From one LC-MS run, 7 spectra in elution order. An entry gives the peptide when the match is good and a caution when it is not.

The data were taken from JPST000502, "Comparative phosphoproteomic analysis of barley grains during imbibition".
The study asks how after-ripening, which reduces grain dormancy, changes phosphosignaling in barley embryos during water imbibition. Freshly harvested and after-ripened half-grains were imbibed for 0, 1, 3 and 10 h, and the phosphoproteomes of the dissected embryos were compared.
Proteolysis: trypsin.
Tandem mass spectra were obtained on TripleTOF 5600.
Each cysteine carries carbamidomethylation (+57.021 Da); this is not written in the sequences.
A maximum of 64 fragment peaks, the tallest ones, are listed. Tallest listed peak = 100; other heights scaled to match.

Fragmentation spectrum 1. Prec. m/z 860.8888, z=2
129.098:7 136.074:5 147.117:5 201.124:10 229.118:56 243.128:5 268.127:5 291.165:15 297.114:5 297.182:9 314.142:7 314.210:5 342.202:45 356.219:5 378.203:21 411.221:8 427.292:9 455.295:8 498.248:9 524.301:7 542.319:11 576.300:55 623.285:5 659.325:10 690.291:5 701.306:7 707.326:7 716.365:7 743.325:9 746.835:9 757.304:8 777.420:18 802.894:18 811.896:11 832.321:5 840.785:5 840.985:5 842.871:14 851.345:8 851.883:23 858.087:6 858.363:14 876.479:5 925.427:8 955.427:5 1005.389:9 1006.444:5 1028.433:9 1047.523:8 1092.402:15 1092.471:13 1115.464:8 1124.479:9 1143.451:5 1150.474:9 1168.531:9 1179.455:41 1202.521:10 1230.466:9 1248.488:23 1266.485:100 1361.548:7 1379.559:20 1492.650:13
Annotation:
201.12 → a(2)
229.12 → b(2)
291.17 → y(3)
314.21 → a(3)
342.20 → b(3)
356.22 → int ELL
378.20 → y(4)
427.29 → a(4)
455.30 → b(4)
524.30 → b(5)-H2O
542.32 → b(5)
576.30 → y(6)
659.33 → y(7)-H3PO4
690.29 → y(13)²⁺
746.84 → y(14)²⁺
757.30 → y(7)
811.90 → p-H3PO4²⁺
851.88 → p-H2O²⁺
858.36 → y(8)
1005.39 → y(9)
1028.43 → y(10)-CH4SO
1047.52 → b(10)-H3PO4
1115.46 → y(11)-CH4SO
1168.53 → y(12)-H3PO4
1179.46 → y(11)
1248.49 → y(12)-H2O
1266.49 → y(12)
1361.55 → y(13)-H2O
1379.56 → y(13)
1492.65 → y(14)
Match: VELLSSSM(ox)TT(ph)PTSSGK, probability 95%
Molecular formula: C67H118N17O31PS; Theoretical neutral mass: 1719.7638 Da

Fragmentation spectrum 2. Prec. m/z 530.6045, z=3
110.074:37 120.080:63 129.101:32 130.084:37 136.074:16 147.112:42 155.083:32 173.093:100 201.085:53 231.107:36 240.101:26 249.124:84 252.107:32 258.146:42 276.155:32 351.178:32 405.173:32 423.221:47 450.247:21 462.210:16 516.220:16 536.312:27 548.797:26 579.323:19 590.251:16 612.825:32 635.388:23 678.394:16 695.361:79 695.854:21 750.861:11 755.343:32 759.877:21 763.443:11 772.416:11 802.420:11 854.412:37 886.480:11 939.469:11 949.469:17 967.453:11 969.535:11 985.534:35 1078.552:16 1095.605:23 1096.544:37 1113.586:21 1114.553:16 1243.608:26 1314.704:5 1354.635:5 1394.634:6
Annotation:
110.07 → immonium H
120.08 → immonium F
129.10 → y(1)-H2O
130.08 → y(1)-NH3
147.11 → y(1)
173.09 → a(2)
201.09 → b(2)
252.11 → int NH
258.15 → y(2)-H2O
276.16 → y(2)
351.18 → int VNH
405.17 → int FEQ
423.22 → y(3)
536.31 → y(4)
548.80 → y(9)-NH3²⁺
612.83 → y(10)-H2O²⁺
635.39 → y(5)
695.36 → y(11)²⁺
750.86 → y(12)-H2O²⁺
759.88 → y(12)²⁺
772.42 → y(6)
886.48 → y(7)
985.53 → y(8)
1095.61 → y(9)-H2O
1113.59 → y(9)
Match: AEFEQVNHVIFEK, probability 99%
Molecular formula: C73H108N18O22; Theoretical neutral mass: 1588.7886 Da

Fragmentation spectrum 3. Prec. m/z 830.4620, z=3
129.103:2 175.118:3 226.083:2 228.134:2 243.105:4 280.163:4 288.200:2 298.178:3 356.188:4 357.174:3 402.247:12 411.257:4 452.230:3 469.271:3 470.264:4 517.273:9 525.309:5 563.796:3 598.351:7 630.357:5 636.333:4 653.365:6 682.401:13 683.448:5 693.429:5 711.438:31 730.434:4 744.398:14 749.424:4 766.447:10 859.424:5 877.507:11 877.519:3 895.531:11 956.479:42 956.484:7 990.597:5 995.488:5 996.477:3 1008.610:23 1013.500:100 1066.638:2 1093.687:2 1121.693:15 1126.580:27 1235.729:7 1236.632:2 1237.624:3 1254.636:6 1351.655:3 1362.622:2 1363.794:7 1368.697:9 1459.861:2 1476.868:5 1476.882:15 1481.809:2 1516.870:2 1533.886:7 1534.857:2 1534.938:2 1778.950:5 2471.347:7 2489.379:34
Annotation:
175.12 → y(1)
228.13 → int IN
280.16 → int LPS-H2O
288.20 → y(2)
298.18 → int LPS
357.17 → int LQD
402.25 → y(3)
411.26 → int LLPS
470.26 → int LQDL
517.27 → y(4)
563.80 → y(10)²⁺
598.35 → b(5)
630.36 → y(5)
653.37 → int PSIINQ
682.40 → b(12)²⁺
683.45 → a(6)
693.43 → b(6)-H2O
711.44 → b(6)
730.43 → b(13)-NH3²⁺
744.40 → y(6)
859.42 → y(7)
877.52 → b(8)-H2O
895.53 → b(8)
956.48 → y(8)
990.60 → b(9)-H2O
995.49 → y(9)-H2O
996.48 → y(9)-NH3
1008.61 → b(9)
1013.50 → y(9)
1121.69 → b(10)
1126.58 → y(10)
1235.73 → b(11)
1236.63 → y(11)-H2O
1237.62 → y(11)-NH3
1254.64 → y(11)
1351.66 → y(12)-NH3
1363.79 → b(12)
1368.70 → y(12)
1459.86 → b(13)-NH3
1476.88 → b(13)
1516.87 → b(14)-NH3
1533.89 → b(14)
1778.95 → y(16)
2489.38 → p
Match: KLQDLLPSIINQLGPDNLDNLR, probability 99%
Molecular formula: C109H185N31O35; Theoretical neutral mass: 2488.3649 Da

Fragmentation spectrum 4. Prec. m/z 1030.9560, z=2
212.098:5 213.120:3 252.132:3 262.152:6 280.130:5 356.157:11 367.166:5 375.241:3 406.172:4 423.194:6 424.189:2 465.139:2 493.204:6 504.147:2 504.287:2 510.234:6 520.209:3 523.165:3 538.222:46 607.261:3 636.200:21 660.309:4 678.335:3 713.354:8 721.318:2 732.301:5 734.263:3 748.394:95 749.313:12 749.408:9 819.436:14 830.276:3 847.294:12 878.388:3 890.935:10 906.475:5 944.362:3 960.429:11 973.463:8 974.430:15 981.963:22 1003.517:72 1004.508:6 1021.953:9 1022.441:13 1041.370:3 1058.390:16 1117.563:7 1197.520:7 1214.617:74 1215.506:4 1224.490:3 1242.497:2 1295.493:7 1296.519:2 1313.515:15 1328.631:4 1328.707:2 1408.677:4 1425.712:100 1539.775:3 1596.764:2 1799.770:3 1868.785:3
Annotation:
262.15 → y(2)
280.13 → b(3)-H3PO4
356.16 → int PSGN
367.17 → b(4)-H3PO4
375.24 → y(3)
424.19 → b(5)-H3PO4
465.14 → b(4)
504.15 → b(5)-H2O
504.29 → y(4)
538.22 → b(6)-H3PO4
636.20 → b(6)
713.35 → y(13)²⁺
748.39 → y(6)
749.31 → b(8)-H3PO4
819.44 → y(7)
830.28 → b(8)-NH3
847.29 → b(8)
890.94 → y(17)²⁺
906.48 → y(8)
944.36 → b(9)
960.43 → b(10)-H3PO4
974.43 → y(18)²⁺
981.96 → p-H3PO4²⁺
1003.52 → y(9)
1021.95 → p-H2O²⁺
1022.44 → p-NH3²⁺
1041.37 → b(10)-NH3
1058.39 → b(10)
1117.56 → y(10)
1214.62 → y(11)
1224.49 → b(12)-H2O
1242.50 → b(12)
1295.49 → b(13)-H2O
1313.52 → b(13)
1408.68 → y(13)-NH3
1425.71 → y(13)
1539.78 → y(14)
1596.76 → y(15)
1799.77 → b(17)
1868.79 → b(18)-H2O
Match: (ac)-AS(ph)PSGNPNPNPSAPFELSR, probability 98%
Molecular formula: C85H130N25O33P; Theoretical neutral mass: 2059.9000 Da

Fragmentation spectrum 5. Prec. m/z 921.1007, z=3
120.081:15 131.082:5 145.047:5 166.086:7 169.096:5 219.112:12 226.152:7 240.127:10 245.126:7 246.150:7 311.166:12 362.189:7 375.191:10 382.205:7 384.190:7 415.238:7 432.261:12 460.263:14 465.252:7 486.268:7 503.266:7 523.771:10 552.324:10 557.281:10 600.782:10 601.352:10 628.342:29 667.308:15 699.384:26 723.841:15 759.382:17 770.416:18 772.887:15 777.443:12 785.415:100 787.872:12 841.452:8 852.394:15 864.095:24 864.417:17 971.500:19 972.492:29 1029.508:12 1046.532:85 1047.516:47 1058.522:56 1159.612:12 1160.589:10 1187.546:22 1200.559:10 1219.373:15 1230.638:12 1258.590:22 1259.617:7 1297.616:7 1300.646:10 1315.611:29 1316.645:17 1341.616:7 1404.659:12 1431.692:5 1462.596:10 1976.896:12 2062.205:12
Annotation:
600.78 → b(12)²⁺
723.84 → b(14)²⁺
785.42 → y(7)
787.87 → b(16)²⁺
852.39 → b(17)²⁺
971.50 → y(8)
1058.52 → y(9)
1187.55 → y(10)
1200.56 → b(12)
1258.59 → y(11)
1297.62 → y(12)-H2O
1315.61 → y(12)
1976.90 → b(19)
Match: KTT(ph)PPPVAGEAAVM(ox)GAESWPALEEAR, probability 65%; alternatively KT(ph)TPPPVAGEAAVM(ox)GAESWPALEEAR, probability 20%
Same sequence; the site is what is uncertain.

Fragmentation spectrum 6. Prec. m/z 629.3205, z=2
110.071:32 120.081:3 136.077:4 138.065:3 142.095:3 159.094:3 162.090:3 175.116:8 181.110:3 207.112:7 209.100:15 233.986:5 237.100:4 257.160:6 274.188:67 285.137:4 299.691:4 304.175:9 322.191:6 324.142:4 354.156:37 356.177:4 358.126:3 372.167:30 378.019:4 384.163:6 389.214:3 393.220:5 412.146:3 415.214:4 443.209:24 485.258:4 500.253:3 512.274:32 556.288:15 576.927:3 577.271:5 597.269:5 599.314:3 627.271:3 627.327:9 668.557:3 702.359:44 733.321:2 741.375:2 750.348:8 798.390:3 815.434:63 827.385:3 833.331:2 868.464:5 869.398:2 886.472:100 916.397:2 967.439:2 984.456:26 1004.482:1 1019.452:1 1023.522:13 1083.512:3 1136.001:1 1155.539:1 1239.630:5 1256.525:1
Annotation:
110.07 → immonium H
120.08 → immonium F
175.12 → y(1)
207.11 → a(2)
257.16 → y(2)-NH3
274.19 → y(2)
285.14 → int FH
354.16 → b(3)-H2O
372.17 → b(3)
389.21 → y(3)
443.21 → b(4)
500.25 → y(4)-NH3
512.27 → y(9)²⁺
556.29 → b(5)
627.33 → b(6)
702.36 → y(6)
741.38 → b(7)
815.43 → y(7)
868.46 → y(8)-H2O
886.47 → y(8)
967.44 → b(9)-NH3
984.46 → b(9)
1023.52 → y(9)
1083.51 → b(10)
Match: SFHALANQDVR, probability 99%
Molecular formula: C54H84N18O17; Theoretical neutral mass: 1256.6262 Da

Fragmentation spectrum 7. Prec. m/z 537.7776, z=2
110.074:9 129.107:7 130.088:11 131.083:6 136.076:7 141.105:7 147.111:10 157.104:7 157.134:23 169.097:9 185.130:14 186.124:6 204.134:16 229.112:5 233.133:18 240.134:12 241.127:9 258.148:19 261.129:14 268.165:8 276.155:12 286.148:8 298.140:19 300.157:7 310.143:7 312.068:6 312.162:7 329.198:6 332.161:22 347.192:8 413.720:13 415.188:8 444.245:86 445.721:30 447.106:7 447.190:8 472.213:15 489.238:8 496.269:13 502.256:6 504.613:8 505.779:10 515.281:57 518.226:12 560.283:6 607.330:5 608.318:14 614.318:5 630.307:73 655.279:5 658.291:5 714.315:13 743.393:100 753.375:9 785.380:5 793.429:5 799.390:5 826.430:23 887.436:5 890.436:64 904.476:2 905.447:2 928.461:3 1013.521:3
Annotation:
130.09 → y(1)-NH3
147.11 → y(1)
157.13 → a(2)
169.10 → int AP
185.13 → b(2)
233.13 → int LM(ox)-CO
240.13 → int APA
258.15 → y(5)²⁺
261.13 → int LM(ox)
268.17 → b(3)-CH4SO
276.16 → y(2)
298.14 → int PAE
300.16 → int LDA
332.16 → b(3)
347.19 → y(3)
413.72 → y(8)-CH4SO²⁺
444.25 → y(4)
445.72 → y(8)²⁺
447.19 → int M(ox)LDA
489.24 → int LM(ox)LD
502.26 → y(9)²⁺
505.78 → p-CH4SO²⁺
515.28 → y(5)
560.28 → b(5)
630.31 → y(6)
743.39 → y(7)
799.39 → b(8)
826.43 → y(8)-CH4SO
890.44 → y(8)
928.46 → b(9)
Match: ALM(ox)LDAPAEK, probability 99%
Molecular formula: C46H79N11O16S; Theoretical neutral mass: 1073.5427 Da